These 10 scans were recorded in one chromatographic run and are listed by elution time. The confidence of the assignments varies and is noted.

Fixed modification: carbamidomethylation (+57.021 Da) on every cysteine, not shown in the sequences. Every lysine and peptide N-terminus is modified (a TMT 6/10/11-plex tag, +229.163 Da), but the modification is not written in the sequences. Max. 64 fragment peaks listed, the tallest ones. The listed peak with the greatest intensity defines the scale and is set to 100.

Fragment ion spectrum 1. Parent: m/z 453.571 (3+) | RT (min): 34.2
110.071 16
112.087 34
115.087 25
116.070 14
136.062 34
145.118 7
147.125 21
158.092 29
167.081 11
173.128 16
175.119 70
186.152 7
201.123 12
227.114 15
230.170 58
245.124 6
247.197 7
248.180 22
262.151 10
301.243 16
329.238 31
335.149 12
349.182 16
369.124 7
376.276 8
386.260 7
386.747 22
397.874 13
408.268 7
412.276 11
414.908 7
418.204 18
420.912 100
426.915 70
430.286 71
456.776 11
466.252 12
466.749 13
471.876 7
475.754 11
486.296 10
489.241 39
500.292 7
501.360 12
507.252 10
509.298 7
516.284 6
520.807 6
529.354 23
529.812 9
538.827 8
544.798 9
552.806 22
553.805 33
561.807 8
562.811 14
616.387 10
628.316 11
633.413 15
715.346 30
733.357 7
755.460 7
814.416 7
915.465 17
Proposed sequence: VTVSRAS(ph)SSR - 0.95
Organism: Homo sapiens; Measured neutral mass: 1357.691 Da
Annotated peaks: 112.087 imm. R-NH3; 158.092 y1-NH3; 173.128 internal TV-CO; 175.119 y1; 201.123 internal TV; 230.170 cleaved tag; 245.124 y2-NH3; 262.151 y2; 301.243 a1; 329.238 b1; 349.182 y3; 386.747 b5^2; 412.276 b2-H2O; 418.204 y4-H3PO4; 420.912 parent-H3PO4^3; 430.286 b2; 456.776 b7-H3PO4^2; 466.749 y9-H3PO4^2; 489.241 y5-H3PO4; 500.292 b8-H3PO4^2; 501.360 a3; 529.354 b3; 616.387 b4; 755.460 b5-NH3

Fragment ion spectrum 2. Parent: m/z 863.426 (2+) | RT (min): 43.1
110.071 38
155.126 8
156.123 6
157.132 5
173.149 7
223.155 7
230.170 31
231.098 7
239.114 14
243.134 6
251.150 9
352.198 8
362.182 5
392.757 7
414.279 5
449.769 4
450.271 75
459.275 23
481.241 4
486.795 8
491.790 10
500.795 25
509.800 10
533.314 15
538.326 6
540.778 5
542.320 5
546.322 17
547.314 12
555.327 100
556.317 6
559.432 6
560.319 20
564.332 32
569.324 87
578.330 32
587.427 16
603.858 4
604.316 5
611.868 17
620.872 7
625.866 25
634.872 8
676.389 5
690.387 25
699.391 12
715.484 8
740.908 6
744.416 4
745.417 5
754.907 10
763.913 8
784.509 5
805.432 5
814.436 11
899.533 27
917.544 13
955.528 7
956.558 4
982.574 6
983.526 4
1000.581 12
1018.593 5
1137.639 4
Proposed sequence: KQSDTHLEET(ph) - 0.80 or KQSDT(ph)HLEET - 0.15
Organism: Homo sapiens; Measured neutral mass: 1724.837 Da
Annotated peaks (top candidate): 110.071 imm. H; 223.155 internal HL-CO; 230.170 cleaved tag; 231.098 y2-H3PO4; 239.114 internal TH; 243.134 internal LE; 251.150 internal HL; 352.198 internal THL; 481.241 internal THLE; 500.795 b5-H2O^2; 509.800 b5^2; 559.432 a1; 569.324 b6-H2O^2; 578.330 b6^2; 587.427 b1; 625.866 b7-H2O^2; 634.872 b7^2; 690.387 b8-H2O^2; 699.391 b8^2; 715.484 b2; 754.907 b9-H2O^2; 763.913 b9^2; 784.509 b3-H2O; 814.436 parent-H3PO4^2; 899.533 b4-H2O; 917.544 b4; 1000.581 b5-H2O; 1018.593 b5; 1137.639 b6-H2O

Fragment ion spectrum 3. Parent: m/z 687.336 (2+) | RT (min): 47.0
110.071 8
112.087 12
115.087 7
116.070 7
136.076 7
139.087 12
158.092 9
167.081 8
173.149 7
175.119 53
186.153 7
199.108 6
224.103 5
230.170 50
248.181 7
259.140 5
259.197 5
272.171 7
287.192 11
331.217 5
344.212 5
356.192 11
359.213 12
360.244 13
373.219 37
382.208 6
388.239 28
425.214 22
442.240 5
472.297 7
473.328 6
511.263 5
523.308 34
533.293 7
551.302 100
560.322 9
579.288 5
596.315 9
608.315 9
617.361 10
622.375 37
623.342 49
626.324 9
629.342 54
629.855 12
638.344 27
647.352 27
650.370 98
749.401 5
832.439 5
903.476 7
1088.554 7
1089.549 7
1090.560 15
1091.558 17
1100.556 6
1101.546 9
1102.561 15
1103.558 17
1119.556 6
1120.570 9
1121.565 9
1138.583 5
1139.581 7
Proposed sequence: GTYVPSS(ph)PTR - 0.95 or GTYVPS(ph)SPTR - 0.05
Organism: Homo sapiens; Measured neutral mass: 1372.657 Da
Annotated peaks (top candidate): 112.087 imm. R-NH3; 136.076 imm. Y; 158.092 y1-NH3; 175.119 y1; 199.108 internal PT; 230.170 cleaved tag; 259.140 y2-NH3; 259.197 a1; 287.192 b1; 356.192 y3-NH3; 360.244 a2; 373.219 y3; 388.239 b2; 442.240 y4-H3PO4; 523.308 a3; 533.293 b3-H2O; 551.302 b3; 622.375 a4; 626.324 y6-H3PO4; 638.344 parent-H3PO4^2; 650.370 b4; 903.476 b7-H3PO4

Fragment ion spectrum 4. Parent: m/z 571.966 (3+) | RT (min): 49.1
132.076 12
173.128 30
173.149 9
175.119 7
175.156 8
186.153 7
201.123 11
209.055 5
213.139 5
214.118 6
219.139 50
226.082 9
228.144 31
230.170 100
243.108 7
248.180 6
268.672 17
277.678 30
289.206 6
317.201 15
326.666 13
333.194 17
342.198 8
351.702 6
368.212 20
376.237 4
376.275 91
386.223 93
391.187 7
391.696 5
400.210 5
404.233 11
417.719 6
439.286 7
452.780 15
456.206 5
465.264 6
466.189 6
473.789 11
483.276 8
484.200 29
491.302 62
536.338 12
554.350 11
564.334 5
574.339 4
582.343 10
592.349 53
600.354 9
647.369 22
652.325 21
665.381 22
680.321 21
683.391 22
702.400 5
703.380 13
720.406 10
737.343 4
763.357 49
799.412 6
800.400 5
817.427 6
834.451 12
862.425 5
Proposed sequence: SS(ph)PVTVNQTDK - 0.98
Organism: Homo sapiens; Measured neutral mass: 1712.876 Da
Annotated peaks: 173.128 internal VT-CO; 201.123 internal VT; 214.118 internal VN; 230.170 cleaved tag; 243.108 internal NQ; 289.206 a1; 317.201 b1; 351.702 y4-H2O^2; 376.275 y1; 386.223 b2-H3PO4; 456.206 a2; 466.189 b2-H2O; 483.276 b3-H3PO4; 484.200 b2; 491.302 y2; 574.339 y3-H2O; 582.343 b4-H3PO4; 592.349 y3; 652.325 a4; 680.321 b4; 683.391 b5-H3PO4; 702.400 y4-H2O; 703.380 y4-NH3; 720.406 y4; 763.357 b5-H2O; 817.427 y5-NH3; 834.451 y5; 862.425 b6-H2O

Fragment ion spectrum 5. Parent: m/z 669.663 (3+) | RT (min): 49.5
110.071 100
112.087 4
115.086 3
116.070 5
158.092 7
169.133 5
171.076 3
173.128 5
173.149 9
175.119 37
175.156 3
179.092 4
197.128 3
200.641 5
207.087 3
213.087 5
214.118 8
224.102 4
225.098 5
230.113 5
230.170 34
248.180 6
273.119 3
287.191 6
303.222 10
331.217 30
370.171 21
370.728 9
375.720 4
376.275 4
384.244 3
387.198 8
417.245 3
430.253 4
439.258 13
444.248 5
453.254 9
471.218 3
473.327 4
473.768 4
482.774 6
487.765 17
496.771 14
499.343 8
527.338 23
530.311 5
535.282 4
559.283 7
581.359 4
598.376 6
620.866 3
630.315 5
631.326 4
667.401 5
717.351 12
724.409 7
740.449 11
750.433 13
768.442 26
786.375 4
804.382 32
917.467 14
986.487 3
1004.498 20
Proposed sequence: TPVAS(ph)THSISSAATPDR - 0.80 or TPVAST(ph)HSISSAATPDR - 0.20
Organism: Homo sapiens; Measured neutral mass: 2005.967 Da
Annotated peaks (top candidate): 110.071 imm. H; 112.087 imm. R-NH3; 158.092 y1-NH3; 169.133 internal PV-CO; 175.119 y1; 197.128 internal PV; 207.087 internal HS-H2O; 213.087 internal PD; 225.098 internal HS; 230.113 internal SAA; 230.170 cleaved tag; 273.119 y2-NH3; 303.222 a1; 331.217 b1; 370.171 y3-NH3; 387.198 y3; 453.254 b7-H3PO4^2; 471.218 y4-NH3; 496.771 b8-H3PO4^2; 499.343 a3; 527.338 b3; 559.283 y5; 598.376 b4; 630.315 y6; 667.401 b5-H3PO4; 717.351 y7; 768.442 b6-H3PO4; 786.375 y8-H2O; 804.382 y8; 917.467 y9; 986.487 y10-H2O; 1004.498 y10

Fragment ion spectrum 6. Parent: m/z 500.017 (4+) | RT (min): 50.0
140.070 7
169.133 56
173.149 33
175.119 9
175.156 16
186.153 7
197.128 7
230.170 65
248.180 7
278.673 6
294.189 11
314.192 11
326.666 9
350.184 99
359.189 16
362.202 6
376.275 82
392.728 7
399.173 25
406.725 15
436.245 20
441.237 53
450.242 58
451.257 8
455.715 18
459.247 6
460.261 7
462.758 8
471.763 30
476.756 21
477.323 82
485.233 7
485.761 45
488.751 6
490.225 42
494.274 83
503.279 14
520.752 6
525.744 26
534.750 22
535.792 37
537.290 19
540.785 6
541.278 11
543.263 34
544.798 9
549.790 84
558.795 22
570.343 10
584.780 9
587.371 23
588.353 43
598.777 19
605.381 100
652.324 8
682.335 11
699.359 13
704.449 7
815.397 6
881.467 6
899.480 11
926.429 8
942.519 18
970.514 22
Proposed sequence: S(ph)REDLSAQPVQTK - 0.99
Organism: Homo sapiens; Measured neutral mass: 1996.039 Da
Annotated peaks: 169.133 internal PV-CO; 197.128 internal PV; 230.170 cleaved tag; 294.189 y3-H2O^2; 350.184 b4-H3PO4^2; 376.275 y1; 399.173 b4^2; 406.725 b5-H3PO4^2; 450.242 b6-H3PO4^2; 455.715 b5^2; 477.323 y2; 485.761 b7-H3PO4^2; 490.225 b6-H2O^2; 525.744 b7-H2O^2; 534.750 b7^2; 549.790 b8-H3PO4^2; 587.371 y3-H2O; 588.353 y3-NH3; 598.777 b8^2; 605.381 y3; 699.359 b4-H3PO4; 704.449 y4; 899.480 b6-H3PO4; 970.514 b7-H3PO4

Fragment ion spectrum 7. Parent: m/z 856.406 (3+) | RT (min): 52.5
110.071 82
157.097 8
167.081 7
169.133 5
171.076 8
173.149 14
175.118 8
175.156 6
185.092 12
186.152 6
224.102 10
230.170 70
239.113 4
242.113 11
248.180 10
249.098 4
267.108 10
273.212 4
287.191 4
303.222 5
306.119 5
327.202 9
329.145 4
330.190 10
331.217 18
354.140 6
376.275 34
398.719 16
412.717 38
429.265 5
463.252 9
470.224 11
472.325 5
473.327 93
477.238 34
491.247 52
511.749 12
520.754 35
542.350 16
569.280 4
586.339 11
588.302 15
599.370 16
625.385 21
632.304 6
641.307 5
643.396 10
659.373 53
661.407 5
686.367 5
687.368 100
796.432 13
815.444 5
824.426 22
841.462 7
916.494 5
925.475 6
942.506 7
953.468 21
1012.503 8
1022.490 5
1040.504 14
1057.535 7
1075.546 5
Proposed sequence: TCPVHESPSGIDTSETS(ph)PK - 0.75 or TCPVHESPSGIDT(ph)SETSPK - 0.10 or TCPVHESPSGIDTS(ph)ETSPK - 0.10
Organism: Homo sapiens; Measured neutral mass: 2566.196 Da
Annotated peaks (top candidate): 110.071 imm. H; 157.097 internal SP-CO; 167.081 internal SP-H2O; 185.092 internal SP; 224.102 internal PSG-H2O; 230.170 cleaved tag; 239.113 internal HE-CO; 242.113 internal PSG; 249.098 internal HE-H2O; 267.108 internal HE; 303.222 a1; 329.145 internal SPSG; 331.217 b1; 354.140 internal HES; 376.275 y1; 412.717 b5^2; 463.252 a2; 470.224 y6-H2O^2; 473.327 y2; 477.238 b6^2; 491.247 b2; 511.749 b7-H2O^2; 520.754 b7^2; 542.350 y3-H3PO4; 569.280 b8^2; 588.302 b3; 632.304 b10-H2O^2; 641.307 b10^2; 643.396 y4-H3PO4; 659.373 a4; 687.368 b4; 796.432 a5; 824.426 b5; 925.475 a6; 953.468 b6; 1012.503 a7; 1022.490 b7-H2O; 1040.504 b7; 1075.546 y8-H3PO4

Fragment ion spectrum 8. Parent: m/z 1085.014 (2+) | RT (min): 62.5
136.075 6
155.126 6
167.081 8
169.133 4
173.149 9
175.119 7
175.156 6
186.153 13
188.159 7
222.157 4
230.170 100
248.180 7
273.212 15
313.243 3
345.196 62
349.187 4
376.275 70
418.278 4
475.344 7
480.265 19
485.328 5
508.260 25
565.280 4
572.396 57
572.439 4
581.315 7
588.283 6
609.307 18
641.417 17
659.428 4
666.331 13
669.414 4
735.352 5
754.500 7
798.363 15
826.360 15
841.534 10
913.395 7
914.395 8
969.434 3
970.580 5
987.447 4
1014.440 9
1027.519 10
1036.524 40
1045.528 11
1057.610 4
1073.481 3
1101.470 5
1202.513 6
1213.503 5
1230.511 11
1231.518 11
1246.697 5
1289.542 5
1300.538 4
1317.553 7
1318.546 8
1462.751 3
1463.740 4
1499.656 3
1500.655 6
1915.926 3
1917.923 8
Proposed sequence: DYTGCSTSESLS(ph)PVK - 0.98
Organism: Homo sapiens; Measured neutral mass: 2168.013 Da
Annotated peaks: 136.075 imm. Y; 230.170 cleaved tag; 345.196 b1; 376.275 y1; 475.344 y2; 480.265 a2; 508.260 b2; 572.396 y3; 581.315 a3; 609.307 b3; 641.417 y4-H3PO4; 666.331 b4; 754.500 y5-H3PO4; 798.363 a5; 826.360 b5; 841.534 y6-H3PO4; 913.395 b6; 970.580 y7-H3PO4; 1014.440 b7; 1057.610 y8-H3PO4; 1073.481 a8; 1101.470 b8; 1202.513 a9; 1230.511 b9; 1231.518 b9+i; 1289.542 a10; 1317.553 b10; 1318.546 b10+i; 1462.751 y12-H3PO4; 1499.656 b12-H3PO4; 1500.655 b12-H3PO4+i

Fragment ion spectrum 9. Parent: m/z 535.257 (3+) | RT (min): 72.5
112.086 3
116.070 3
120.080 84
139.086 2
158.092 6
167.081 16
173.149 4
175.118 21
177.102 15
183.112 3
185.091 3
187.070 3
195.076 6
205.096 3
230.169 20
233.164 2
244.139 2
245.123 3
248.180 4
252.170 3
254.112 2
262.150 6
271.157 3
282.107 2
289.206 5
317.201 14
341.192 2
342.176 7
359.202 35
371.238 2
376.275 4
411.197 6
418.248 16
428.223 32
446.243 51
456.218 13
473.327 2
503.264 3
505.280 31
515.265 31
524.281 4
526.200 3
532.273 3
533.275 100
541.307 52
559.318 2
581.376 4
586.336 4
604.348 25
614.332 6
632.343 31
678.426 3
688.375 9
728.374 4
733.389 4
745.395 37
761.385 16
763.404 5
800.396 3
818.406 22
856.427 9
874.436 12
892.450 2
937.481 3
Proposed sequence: SESVEGFLS(ph)PSR - 0.99
Organism: Homo sapiens; Measured neutral mass: 1602.749 Da
Annotated peaks: 112.086 imm. R-NH3; 120.080 imm. F; 158.092 y1-NH3; 167.081 internal PS-H2O; 175.118 y1; 177.102 internal GF-CO; 185.091 internal PS; 187.070 internal EG; 205.096 internal GF; 230.169 cleaved tag; 244.139 y2-H2O; 245.123 y2-NH3; 262.150 y2; 271.157 y5-H3PO4^2; 289.206 a1; 317.201 b1; 341.192 y3-H2O; 342.176 y3-NH3; 359.202 y3; 418.248 a2; 428.223 y4-H3PO4; 446.243 b2; 505.280 a3; 515.265 b3-H2O; 526.200 y4; 533.275 b3; 541.307 y5-H3PO4; 604.348 a4; 614.332 b4-H2O; 632.343 b4; 688.375 y6-H3PO4; 733.389 a5; 745.395 y7-H3PO4; 761.385 b5; 800.396 b6-H2O; 818.406 b6; 874.436 y8-H3PO4

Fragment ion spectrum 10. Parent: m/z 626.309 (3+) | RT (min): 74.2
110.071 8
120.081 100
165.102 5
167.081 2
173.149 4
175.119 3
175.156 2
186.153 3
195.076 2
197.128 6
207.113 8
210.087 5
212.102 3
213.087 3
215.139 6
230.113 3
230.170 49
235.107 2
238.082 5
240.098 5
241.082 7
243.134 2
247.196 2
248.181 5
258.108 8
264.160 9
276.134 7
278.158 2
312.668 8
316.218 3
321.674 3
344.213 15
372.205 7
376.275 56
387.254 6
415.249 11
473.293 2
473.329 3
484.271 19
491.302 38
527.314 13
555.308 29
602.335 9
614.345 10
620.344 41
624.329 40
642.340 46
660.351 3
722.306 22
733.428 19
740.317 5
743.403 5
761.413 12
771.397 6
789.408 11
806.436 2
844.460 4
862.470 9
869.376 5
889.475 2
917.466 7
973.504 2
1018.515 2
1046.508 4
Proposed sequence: NAS(ph)ASFQELEDK - 0.99
Organism: Homo sapiens; Measured neutral mass: 1875.905 Da
Annotated peaks: 120.081 imm. F; 207.113 internal SF-CO; 215.139 internal EL-CO; 230.113 internal QE-CO; 230.170 cleaved tag; 235.107 internal SF; 240.098 internal QE-H2O; 243.134 internal EL; 258.108 internal QE; 276.134 internal FQ; 316.218 a1; 344.213 b1; 376.275 y1; 387.254 a2; 415.249 b2; 473.293 y2-H2O; 484.271 b3-H3PO4; 491.302 y2; 555.308 b4-H3PO4; 602.335 y3-H2O; 620.344 y3; 642.340 b5-H3PO4; 722.306 b5-H2O; 733.428 y4; 740.317 b5; 789.408 b6-H3PO4; 844.460 y5-H2O; 862.470 y5; 869.376 b6-H2O; 917.466 b7-H3PO4; 973.504 y6-NH3; 1046.508 b8-H3PO4

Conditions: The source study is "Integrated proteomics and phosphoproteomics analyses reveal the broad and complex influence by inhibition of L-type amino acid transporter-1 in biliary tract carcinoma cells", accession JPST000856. Sample species: Homo sapiens. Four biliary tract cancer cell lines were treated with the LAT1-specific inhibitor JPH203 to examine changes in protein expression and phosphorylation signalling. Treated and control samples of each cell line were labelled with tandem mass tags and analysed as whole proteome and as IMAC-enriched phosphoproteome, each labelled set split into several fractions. Experimental condition: strain: HuCCT1; material: biliary tract cancer cells; extract: IMAC phosphopeptide enrichment. The proteins underwent trypsin digestion. The instrument was Q Exactive.